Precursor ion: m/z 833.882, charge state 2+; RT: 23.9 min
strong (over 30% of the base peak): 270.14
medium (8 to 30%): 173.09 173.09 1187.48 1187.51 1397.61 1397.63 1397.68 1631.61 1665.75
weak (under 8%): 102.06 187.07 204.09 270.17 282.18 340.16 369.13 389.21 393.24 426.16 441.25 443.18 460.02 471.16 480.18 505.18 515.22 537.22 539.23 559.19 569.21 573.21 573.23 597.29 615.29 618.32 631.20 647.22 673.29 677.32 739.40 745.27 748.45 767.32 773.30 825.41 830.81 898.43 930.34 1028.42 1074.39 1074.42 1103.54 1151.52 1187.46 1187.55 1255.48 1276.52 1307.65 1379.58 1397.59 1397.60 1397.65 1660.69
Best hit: AGEEGEAGDEELPLPPG [0.90]
Mods: none | Matched intensity: 37% | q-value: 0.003 | Species: Homo sapiens | Order taken from the database: A1-E6, A7-E11, P13-L14, P16-G17
Marked peaks: y3 at 270.14, b14 at 1397.61, y2 at 173.09, b11 at 1074.39, b12 at 1187.46, b14-H2O at 1379.58, imm. E at 102.06, b6 at 573.21, b5-H2O at 426.16

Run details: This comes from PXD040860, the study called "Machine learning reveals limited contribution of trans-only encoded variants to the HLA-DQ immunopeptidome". The sample was taken from Homo sapiens. HLA-DQ-bound peptides were purified with an HLA-DQ-specific antibody from 16 HLA-homozygous B lymphoblastoid cell lines covering 14 frequent HLA-DQ molecules. The data were used to train and evaluate a peptide presentation predictor and to test whether trans-only HLA-DQ alpha/beta variants contribute to the HLA-DQ immunopeptidome. Each cell line's eluate was fractionated by reversed-phase HPLC, and each fraction was run separately. Experimental condition: run type: fraction series; strain: IHW09023; material: HLA-homozygous B lymphoblastoid cells; medium: RPMI with 15% fetal bovine serum and sodium pyruvate; extract: HLA-DQ-bound peptides (SPVL3 antibody affinity eluate); fraction: RP-HPLC fraction 20. The peptides were not produced by a protease digestion step. Acquisition was done on TripleTOF 5600.